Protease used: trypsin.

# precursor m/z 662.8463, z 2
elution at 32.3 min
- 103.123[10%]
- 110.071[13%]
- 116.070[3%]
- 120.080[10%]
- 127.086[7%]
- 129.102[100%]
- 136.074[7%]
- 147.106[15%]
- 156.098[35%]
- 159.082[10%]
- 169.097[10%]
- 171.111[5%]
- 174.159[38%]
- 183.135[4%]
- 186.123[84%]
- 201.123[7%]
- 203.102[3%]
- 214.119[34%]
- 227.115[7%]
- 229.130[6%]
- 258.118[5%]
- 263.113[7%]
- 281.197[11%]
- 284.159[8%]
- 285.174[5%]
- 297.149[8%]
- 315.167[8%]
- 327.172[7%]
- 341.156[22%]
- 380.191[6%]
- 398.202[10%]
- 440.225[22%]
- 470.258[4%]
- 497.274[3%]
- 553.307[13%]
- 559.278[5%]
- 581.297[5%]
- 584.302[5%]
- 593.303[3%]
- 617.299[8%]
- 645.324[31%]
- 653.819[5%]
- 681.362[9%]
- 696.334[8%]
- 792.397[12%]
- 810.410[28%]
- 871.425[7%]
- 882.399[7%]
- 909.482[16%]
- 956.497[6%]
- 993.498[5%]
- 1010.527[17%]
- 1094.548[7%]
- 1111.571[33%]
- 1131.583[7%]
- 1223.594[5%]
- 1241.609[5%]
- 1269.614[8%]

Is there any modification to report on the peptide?
No, nothing to report.

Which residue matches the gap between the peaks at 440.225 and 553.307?
A residue mass of 113.084, that of leucine or isoleucine (L/I), matches the observed gap of 113.082.

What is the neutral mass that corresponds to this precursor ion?
In daltons, 1323.678, from (m/z − 1.00728) × 2.

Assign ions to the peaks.
110.071 [immonium H]; 186.123 [a2]; 201.123 [VT internal]; 203.102 [TT internal]; 214.119 [b2]; 227.115 [y2]; 315.167 [b3]; 341.156 [y3]; 398.202 [b4-H2O]; 440.225 [y4]; 470.258 [VEQI internal]; 497.274 [b5-H2O]; 553.307 [y5]; 681.362 [y6]; 792.397 [y7-H2O]; 810.410 [y7]; 909.482 [y8]; 993.498 [y9-NH3]; 1010.527 [y9]; 1094.548 [y10-NH3]; 1111.571 [y10]

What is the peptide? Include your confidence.
#1 NVTTVEQIVNAH - very strong

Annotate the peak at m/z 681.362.
The ion y6 accounts for m/z 681.362: the last 6 residues (QIVNAH), charge 1+.

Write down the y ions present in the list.
y2, y3, y4, y5, y6, y7, y8, y9 and y10.

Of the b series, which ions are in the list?
b2 and b3.